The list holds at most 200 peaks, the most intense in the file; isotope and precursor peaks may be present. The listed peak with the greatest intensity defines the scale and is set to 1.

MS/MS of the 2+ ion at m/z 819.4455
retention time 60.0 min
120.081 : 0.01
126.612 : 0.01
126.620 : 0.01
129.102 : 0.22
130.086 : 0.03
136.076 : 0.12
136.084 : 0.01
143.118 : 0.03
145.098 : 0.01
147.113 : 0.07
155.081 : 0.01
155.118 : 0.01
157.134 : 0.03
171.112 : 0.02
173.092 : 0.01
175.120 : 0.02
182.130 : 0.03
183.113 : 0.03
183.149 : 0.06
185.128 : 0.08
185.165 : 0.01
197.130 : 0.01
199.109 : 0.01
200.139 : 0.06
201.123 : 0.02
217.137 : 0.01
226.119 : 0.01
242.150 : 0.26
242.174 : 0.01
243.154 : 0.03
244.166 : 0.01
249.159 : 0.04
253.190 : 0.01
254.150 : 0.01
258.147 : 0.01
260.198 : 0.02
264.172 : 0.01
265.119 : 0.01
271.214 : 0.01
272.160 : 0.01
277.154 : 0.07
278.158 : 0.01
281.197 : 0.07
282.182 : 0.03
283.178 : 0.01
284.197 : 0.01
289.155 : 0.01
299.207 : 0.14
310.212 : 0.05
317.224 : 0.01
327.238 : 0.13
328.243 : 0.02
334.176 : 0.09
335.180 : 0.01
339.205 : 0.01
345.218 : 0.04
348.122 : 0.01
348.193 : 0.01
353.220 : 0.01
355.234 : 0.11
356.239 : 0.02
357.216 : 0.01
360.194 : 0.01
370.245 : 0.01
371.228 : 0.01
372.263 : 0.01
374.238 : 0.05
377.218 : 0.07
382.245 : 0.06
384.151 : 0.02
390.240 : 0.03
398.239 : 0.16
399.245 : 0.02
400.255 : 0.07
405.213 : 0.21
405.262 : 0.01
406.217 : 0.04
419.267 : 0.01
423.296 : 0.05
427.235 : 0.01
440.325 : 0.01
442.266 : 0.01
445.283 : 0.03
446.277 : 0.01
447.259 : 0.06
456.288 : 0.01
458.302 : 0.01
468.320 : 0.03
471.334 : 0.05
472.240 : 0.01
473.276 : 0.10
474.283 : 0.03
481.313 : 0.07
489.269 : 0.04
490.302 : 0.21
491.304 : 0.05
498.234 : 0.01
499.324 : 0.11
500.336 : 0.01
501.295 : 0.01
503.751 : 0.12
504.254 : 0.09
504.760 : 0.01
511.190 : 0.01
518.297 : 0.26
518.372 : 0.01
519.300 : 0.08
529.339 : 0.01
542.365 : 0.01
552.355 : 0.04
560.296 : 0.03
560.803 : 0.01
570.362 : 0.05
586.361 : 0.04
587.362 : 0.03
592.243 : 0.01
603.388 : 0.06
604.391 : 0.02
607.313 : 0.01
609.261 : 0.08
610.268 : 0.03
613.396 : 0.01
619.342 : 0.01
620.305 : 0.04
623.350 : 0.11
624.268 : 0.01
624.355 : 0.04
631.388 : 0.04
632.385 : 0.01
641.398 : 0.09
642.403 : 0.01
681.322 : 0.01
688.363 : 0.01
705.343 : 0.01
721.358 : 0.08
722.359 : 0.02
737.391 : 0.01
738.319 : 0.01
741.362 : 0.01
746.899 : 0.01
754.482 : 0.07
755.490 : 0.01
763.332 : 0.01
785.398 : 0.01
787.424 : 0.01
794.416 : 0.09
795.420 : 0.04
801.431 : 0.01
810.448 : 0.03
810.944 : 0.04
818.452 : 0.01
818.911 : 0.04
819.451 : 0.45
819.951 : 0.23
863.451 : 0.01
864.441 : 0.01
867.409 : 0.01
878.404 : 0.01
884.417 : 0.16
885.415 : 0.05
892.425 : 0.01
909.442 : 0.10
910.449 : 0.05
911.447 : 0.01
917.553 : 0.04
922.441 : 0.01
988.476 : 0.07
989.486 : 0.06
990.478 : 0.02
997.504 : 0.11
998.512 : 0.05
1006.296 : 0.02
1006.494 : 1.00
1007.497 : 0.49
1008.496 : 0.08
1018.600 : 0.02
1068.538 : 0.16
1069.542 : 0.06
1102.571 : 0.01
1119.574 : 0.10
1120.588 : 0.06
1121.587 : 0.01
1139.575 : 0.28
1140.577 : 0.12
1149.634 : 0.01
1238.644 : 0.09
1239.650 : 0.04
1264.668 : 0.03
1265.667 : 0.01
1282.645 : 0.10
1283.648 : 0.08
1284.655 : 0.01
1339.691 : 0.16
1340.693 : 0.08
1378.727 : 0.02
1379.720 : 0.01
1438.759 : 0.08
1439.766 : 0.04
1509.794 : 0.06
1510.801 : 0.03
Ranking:
  KAVTVAAIYTMDNIK, high, 90%
PTMs: none | Molecular formula: C73H124N18O22S | Theoretical neutral mass: 1636.8858 Da | Intensity explained: 44% | Backbone bonds with an ion: 14 of 14 | From protein: Membrane protein involved in aromatic hydrocarbon degradation (Pden_0590, A1AZK8) | Observed mass: 1636.876 Da | Order not fixed by the main ion series: none
Fragment ions: y1-H2O at 129.10 | y1-NH3 at 130.09 | immonium Y at 136.08 | y1 at 147.11 | b2-H2O at 182.13 | b2-NH3 at 183.11 | b2 at 200.14 | int. VAA at 242.15 | int. VAA isotope at 243.15 | int. AVT-H2O at 254.15 | y2 at 260.20 | a3 at 271.21 | int. AVT at 272.16 | b3-H2O at 281.20 | b3-NH3 at 282.18 | b3 at 299.21 | int. TMD at 348.12 | int. AIY at 348.19 | int. VAAI at 355.23 | int. VAAI isotope at 356.24 | y3-NH3 at 357.22 | int. AVTV at 371.23 | a4 at 372.26 | y3 at 374.24 | b4-H2O at 382.25 | b4 at 400.26 | y4-NH3 at 472.24 | b5-H2O at 481.31 | y4 at 489.27 | b5 at 499.32 | a6 at 542.37 | b6-H2O at 552.36 | b6 at 570.36 | y5 at 620.31 | b7 at 641.40 | b7 isotope at 642.40 | y6 at 721.36 | y6 isotope at 722.36 | b14-H2O^2+ at 737.39 | y14-NH3^2+ at 746.90 | b8 at 754.48 | b8 isotope at 755.49 | p-H2O^2+ at 810.45 | p-NH3^2+ at 810.94 | p^2+ at 819.45 | p^2+ isotope at 819.95 | y7 at 884.42 | y7 isotope at 885.42 | b9 at 917.55 | y8 at 997.50 | y8 isotope at 998.51 | b10 at 1018.60 | y9 at 1068.54 | y9 isotope at 1069.54 | y10 at 1139.58 | y10 isotope at 1140.58 | b11 at 1149.63 | y11 at 1238.64 | y11 isotope at 1239.65 | b12 at 1264.67 | b12 isotope at 1265.67 | y12 at 1339.69 | y12 isotope at 1340.69 | y13 at 1438.76 | y13 isotope at 1439.77 | y14 at 1509.79 | y14 isotope at 1510.80

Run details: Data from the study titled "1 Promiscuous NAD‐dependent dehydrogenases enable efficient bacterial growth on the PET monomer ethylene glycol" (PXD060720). Derived from Paracoccus denitrificans SD1. The sample: material: cells. The proteins underwent trypsin digestion. The mass spectrometer used was Orbitrap Exploris 480, with HCD as the fragmentation method.